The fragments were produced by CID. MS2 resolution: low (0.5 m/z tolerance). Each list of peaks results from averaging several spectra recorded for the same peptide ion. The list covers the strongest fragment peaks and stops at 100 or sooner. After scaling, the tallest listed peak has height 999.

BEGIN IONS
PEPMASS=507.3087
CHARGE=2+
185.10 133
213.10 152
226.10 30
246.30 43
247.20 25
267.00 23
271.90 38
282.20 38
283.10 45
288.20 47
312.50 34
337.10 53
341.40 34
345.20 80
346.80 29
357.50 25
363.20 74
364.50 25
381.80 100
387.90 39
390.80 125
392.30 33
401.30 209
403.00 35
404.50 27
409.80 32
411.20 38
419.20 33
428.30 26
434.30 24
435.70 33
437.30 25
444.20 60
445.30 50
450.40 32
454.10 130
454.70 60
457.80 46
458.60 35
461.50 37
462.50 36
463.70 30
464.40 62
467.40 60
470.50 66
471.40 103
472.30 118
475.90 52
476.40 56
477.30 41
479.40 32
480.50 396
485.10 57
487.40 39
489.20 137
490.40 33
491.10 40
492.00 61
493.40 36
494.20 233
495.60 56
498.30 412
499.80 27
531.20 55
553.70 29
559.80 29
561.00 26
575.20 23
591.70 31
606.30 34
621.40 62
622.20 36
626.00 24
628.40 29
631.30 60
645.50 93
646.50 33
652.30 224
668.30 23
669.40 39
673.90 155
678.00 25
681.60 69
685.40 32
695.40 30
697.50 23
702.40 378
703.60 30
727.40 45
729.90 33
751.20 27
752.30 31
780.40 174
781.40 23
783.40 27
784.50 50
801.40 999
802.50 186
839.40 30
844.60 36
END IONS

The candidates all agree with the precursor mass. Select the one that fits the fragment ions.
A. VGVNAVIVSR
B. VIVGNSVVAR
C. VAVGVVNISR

Option B: VIVGNSVVAR. Totals of matched b and y ions: 3 for A, 13 for B and 4 for C.

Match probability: 0.99
Fragment annotation: 185.10 a(2) | 213.10 b(2) | 345.20 y(3) | 401.30 y(8) 2+ | 444.20 y(4) | 498.30 precursor-H2O 2+ | 645.50 y(6) | 646.50 y(6) M+1 | 652.30 b(7)-NH3 | 669.40 b(7) | 702.40 y(7) | 703.60 y(7) M+1 | 783.40 y(8)-H2O | 801.40 y(8) | 802.50 y(8) M+1 | 839.40 b(9)